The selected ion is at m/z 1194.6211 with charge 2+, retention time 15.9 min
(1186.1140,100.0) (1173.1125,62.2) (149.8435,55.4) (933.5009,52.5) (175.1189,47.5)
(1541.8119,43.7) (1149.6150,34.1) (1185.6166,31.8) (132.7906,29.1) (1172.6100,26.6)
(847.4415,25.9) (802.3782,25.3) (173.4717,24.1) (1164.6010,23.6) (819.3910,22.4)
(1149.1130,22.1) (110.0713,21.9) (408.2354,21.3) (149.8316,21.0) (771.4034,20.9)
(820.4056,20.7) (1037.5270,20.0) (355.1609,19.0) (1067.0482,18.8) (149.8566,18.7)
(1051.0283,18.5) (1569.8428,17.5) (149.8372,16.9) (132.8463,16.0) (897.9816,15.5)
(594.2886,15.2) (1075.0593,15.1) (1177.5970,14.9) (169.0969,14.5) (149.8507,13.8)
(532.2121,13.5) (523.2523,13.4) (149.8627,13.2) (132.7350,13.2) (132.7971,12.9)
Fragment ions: immonium H (110.07), b2 (169.10), y1 (175.12), APGE internal (355.16), y3-NH3 (408.24), b6 (523.25), PC(+57.02)HH internal (532.21), b7 (594.29), y13++ (771.40), y6-NH3 (802.38), b9 (847.44), y15++ (897.98), y16++ (933.50), b20++ (1051.03), y19++ (1075.06), precursor-H2O++ (1185.62), precursor-NH3++ (1186.11), y13 (1541.81), b16 (1569.84)
Call: APAPGEAPRPPNTVTIPC(+57.02)HHIR
Chance of being right: 90%
Other candidates: -
Modified residues: carbamidomethylation on C18; Explained intensity: 52%; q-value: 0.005; Protein match: Putative woronin body protein (CTHT_0014000, G0S1L2); Position in protein: 370-391; Organism: Chaetomium thermophilum

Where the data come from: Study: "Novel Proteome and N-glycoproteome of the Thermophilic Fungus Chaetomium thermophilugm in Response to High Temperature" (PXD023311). The sample was obtained from Thermochaetoides thermophila. Conditions of this sample: strain: CGMCC 3.17990; material: mycelium; medium: CCM medium; time: 3 days growth; temperature: 30, 50 and 55 °C mixed in one TMT set; fraction: 4. The digesting enzyme was trypsin. Precursors were fragmented using HCD; instrument: Q Exactive Plus.